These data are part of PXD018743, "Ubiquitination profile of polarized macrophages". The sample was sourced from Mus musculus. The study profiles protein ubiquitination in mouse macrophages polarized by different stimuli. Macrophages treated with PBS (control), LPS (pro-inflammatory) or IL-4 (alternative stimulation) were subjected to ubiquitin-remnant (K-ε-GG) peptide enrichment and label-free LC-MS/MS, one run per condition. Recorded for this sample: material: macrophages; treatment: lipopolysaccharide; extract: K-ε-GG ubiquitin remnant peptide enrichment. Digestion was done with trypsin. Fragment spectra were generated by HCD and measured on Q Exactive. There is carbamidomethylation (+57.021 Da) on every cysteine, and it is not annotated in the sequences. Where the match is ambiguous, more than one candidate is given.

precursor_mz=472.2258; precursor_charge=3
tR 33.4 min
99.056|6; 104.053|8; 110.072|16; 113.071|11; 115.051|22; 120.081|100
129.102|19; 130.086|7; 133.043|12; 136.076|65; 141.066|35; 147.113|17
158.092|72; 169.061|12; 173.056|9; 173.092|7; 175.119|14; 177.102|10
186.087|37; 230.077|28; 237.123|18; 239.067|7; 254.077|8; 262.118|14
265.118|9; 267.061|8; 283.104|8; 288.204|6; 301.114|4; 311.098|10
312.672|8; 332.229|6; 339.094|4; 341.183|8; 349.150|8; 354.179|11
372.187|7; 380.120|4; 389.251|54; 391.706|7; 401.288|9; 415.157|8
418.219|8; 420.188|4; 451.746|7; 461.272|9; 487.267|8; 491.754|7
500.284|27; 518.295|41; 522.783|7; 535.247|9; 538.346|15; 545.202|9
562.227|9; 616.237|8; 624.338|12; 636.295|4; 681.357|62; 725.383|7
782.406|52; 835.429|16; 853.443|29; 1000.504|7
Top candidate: NADGGFATYEK[+114.0429]K [firm]
Error: +2.2 ppm | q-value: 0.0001 | Protein: Lanosterol synthase (Lss, Q8BLN5) | Protein positions: 496-507 | Taxon: Mus musculus | Precursor neutral mass: 1413.656 Da | Order not fixed by the main ion series: N1-A2
Interpreted peaks:
mz,ion
115.051,internal GG
120.081,immonium F
129.102,y1-18
130.086,y1-17
136.076,immonium Y
147.113,y1
158.092,a2
169.061,b2-17
173.056,internal DG
173.092,internal AT
186.087,b2
230.077,internal DGG
237.123,internal TY-28
262.118,internal GGF
265.118,internal TY
283.104,b3-18
301.114,b3
341.183,y4^2
372.187,y9^3
389.251,y2
391.706,y5^2
415.157,b5
418.219,y6-18^2
491.754,y7-18^2
500.284,y3-18
518.295,y3
545.202,b6-17
562.227,b6
616.237,b7-17
636.295,internal TYEK[+114.0429]
681.357,y4
782.406,y5
835.429,y6-18
853.443,y6
1000.504,y7